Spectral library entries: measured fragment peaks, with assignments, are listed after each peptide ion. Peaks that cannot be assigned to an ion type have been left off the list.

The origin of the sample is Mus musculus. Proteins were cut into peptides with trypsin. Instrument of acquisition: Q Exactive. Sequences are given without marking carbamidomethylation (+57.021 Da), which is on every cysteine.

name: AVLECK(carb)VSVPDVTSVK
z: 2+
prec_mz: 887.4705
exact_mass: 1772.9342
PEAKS
129.102 (187) [y1-H2O]; 143.117 (83) [a2];
147.112 (56) [y1]; 171.112 (164) [b2];
243.133 (71) [LE internal]; 284.196 (139) [b3];
312.155 (29) [VPD internal]; 333.212 (60) [y3];
403.163 (29) [LEC internal]; 413.203 (34) [PDVT internal];
413.238 (81) [b4]; 431.207 (37) [CK(carb)V internal];
434.260 (112) [y4]; 533.329 (135) [y5];
574.264 (30) [LECK(carb) internal]; 599.302 (31) [PDVTSV internal];
727.339 (29) [b6-NH3]; 745.407 (999) [y7];
844.474 (122) [y8]; 931.507 (801) [y9];
1030.577 (563) [y10]; 1184.647 (31) [y11-NH3];
1201.685 (39) [y11]; 1361.704 (33) [y12]
END
Assignment confidence: 0.90

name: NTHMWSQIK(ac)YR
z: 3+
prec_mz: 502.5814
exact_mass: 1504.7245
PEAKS
101.071 (343) [immonium Q]; 104.053 (42) [immonium M];
110.071 (479) [immonium H]; 126.091 (415) [immonium K(ac)-NH3];
136.076 (144) [immonium Y]; 158.092 (41) [y1-NH3];
159.092 (227) [immonium W]; 175.119 (424) [y1];
269.106 (133) [HM internal]; 321.155 (40) [y2-NH3];
335.146 (45) [b3-H2O]; 338.181 (414) [y2];
353.157 (290) [b3]; 484.196 (225) [b4];
508.287 (999) [y3]; 621.370 (659) [y4];
670.276 (51) [b5]; 732.405 (176) [y5-NH3];
739.295 (87) [b6-H2O]; 749.427 (77) [y5]
END
Assignment confidence: 0.99

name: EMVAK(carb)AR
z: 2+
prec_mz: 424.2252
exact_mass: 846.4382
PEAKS
175.118 (162) [y1]; 233.095 (478) [a2];
243.079 (88) [b2-H2O]; 246.155 (365) [y2];
261.090 (103) [b2]; 342.146 (99) [b3-H2O];
400.229 (171) [y3-NH3]; 417.256 (354) [y3];
471.266 (585) [y4-NH3]; 488.293 (999) [y4];
570.335 (193) [y5-NH3]; 587.361 (967) [y5]
END
Assignment confidence: 0.90